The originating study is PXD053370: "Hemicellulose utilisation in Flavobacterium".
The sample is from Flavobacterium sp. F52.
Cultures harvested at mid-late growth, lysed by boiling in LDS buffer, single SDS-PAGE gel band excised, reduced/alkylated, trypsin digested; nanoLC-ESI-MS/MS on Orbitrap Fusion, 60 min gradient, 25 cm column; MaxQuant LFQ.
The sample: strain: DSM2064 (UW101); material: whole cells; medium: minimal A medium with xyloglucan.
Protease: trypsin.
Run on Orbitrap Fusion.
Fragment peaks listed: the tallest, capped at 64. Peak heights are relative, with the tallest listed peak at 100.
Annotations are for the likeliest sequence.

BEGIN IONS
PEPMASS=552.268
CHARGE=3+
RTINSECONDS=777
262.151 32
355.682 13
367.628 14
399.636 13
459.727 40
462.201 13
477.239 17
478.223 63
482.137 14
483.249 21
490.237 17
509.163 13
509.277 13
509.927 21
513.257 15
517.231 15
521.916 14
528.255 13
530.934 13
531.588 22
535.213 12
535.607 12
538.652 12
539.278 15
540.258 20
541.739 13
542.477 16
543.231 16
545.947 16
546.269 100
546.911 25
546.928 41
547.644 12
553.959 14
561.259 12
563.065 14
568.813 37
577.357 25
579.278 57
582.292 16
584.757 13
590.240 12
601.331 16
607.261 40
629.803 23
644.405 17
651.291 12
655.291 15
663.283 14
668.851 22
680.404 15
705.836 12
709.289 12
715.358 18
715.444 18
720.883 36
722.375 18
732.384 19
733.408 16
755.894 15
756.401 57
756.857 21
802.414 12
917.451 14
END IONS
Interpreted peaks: 262.151 = y2 +SR, 478.223 = y4 +SE, 607.261 = y5 +E, 579.278 = y10^2, 629.803 = y11^2 +T, 590.240 = y5-NH3, 802.414 = b8-H2O, 917.451 = b9-H2O, 546.269 = precursor-H2O^3
Suggested sequence: EPGLTHKGDIESESR
Certainty: 90%
Molecular formula: C68H111N21O27
Theoretical neutral mass: 1653.7958 Da
Share of listed intensity explained: 26%
Measured neutral mass: 1653.782 Da
Order not fixed by the main ion series: E1-L4, H6-I10, S12-E13, S14-R15